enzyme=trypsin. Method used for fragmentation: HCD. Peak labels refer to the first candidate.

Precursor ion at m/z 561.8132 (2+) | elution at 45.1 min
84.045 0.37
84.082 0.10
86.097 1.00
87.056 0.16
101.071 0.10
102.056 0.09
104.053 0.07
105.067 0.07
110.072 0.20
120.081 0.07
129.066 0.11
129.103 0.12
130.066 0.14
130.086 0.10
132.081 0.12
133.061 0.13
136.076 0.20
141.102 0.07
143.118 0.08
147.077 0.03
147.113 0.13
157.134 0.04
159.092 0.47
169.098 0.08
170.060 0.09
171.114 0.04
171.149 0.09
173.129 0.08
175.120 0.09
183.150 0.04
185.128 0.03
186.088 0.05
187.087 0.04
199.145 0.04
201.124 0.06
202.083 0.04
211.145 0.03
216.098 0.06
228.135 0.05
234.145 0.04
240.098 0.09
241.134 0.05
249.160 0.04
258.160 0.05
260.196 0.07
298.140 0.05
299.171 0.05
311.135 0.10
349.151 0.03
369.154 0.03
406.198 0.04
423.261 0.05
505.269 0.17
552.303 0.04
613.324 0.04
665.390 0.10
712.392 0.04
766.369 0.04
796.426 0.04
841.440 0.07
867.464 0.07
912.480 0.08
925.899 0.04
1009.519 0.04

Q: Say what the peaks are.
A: {"immonium L/I": 86.097, "immonium E-H2O": 84.045, "immonium H": 110.072, "y9^2+": 505.269, "y1": 147.113, "y1-H2O": 129.103, "y1-NH3": 130.086, "immonium K-NH3": 84.082, "immonium E": 102.056, "y8": 912.480, "y7": 841.440, "y2": 260.196, "PAE internal": 298.140, "y9": 1009.519, "a2": 183.150, "y5": 613.324, "y6": 712.392, "b2": 211.145}

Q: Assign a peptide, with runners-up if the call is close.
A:
1. IPAEVSEHLK (almost certain)

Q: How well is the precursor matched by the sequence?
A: We calculate m/z 561.8113, so the error is +3.4 ppm.

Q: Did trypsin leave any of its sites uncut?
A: The peptide contains none.

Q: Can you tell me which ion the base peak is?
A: The ion at m/z 86.097 is immonium L/I, corresponding to the immonium ion of leucine or isoleucine.